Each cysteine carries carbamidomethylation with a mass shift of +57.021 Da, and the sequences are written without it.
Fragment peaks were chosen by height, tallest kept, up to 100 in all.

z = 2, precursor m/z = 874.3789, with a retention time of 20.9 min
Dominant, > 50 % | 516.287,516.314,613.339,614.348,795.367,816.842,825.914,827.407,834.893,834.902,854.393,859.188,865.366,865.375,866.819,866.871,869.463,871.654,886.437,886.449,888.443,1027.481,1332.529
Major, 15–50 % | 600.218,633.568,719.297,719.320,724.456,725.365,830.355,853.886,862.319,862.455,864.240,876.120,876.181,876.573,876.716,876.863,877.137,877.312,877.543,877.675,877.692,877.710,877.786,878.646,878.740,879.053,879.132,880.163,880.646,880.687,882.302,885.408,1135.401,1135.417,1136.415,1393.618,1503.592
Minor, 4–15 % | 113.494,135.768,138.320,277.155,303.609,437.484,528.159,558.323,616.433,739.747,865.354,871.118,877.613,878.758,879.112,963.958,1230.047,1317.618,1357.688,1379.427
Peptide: RAEY[Phospho]FDGSEPVQNR - 90%
Calculated monoisotopic mass: 1746.7363 Da | Share of listed intensity explained: 17% | Backbone bonds with an ion: 4 of 13 | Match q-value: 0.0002 | Organism: Homo sapiens
What each peak is:
516.287,y4
600.218,b4
613.339,y5
725.365,y6-NH3
862.319,b6
865.366,precursor-H2O++
886.437,y8
1135.417,b9
1136.415,b9 iso1
1503.592,y12-NH3

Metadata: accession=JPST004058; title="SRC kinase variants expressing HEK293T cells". Organism of origin: Homo sapiens. Recorded for this sample: strain: HEK293T; material: cell lysate; extract: TiO2 phosphopeptide enrichment. Digestion enzyme: trypsin.